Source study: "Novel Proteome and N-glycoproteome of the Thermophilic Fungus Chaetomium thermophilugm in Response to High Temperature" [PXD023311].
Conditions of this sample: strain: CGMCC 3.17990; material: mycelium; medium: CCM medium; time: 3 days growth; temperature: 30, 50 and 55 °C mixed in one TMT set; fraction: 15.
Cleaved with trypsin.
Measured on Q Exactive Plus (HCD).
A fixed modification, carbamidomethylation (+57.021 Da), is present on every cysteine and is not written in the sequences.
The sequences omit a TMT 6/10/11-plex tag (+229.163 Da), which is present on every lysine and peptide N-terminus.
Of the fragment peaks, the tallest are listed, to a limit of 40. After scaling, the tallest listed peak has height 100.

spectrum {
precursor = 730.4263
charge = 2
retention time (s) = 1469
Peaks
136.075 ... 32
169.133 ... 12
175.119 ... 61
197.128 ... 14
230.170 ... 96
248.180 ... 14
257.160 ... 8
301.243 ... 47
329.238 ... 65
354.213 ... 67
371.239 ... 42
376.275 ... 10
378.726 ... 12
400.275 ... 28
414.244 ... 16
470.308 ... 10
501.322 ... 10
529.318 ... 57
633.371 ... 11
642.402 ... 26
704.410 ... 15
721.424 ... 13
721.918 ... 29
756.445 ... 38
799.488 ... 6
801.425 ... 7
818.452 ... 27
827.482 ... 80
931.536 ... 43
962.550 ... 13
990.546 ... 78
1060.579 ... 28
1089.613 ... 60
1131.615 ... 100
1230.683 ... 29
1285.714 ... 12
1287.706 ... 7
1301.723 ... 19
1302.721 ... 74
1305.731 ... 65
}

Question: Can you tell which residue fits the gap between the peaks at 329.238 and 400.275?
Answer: Observed difference: 71.037. Matching residue: alanine (A). Residue mass: 71.037.

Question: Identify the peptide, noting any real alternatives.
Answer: VAELNAYVPVR [near certain]

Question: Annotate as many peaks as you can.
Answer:
175.119,y1
371.239,y3
470.308,y4
633.371,y5
704.410,y6
818.452,y7
931.536,y8
1060.579,y9
1131.615,y10
329.238,b1
400.275,b2
529.318,b3
642.402,b4
756.445,b5
827.482,b6
990.546,b7
1089.613,b8
257.160,y2-17
354.213,y3-17
801.425,y7-17
301.243,a1
501.322,a3
799.488,a6
962.550,a7
721.424,precursor-18^2
721.918,precursor-17^2
169.133,int(VP-28)
197.128,int(VP)
136.075,immonium Y
230.170,cleaved tag

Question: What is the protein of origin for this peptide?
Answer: peptidylprolyl isomerase (CTHT_0030680, G0S447, Chaetomium thermophilum), residues 258 to 268.

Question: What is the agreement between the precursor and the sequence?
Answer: Referenced to the computed m/z of 730.4272, the error is -1.2 ppm.

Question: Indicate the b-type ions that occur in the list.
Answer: b1, b2, b3, b4, b5, b6, b7 and b8.

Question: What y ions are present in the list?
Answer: y1, y3, y4, y5, y6, y7, y8, y9 and y10.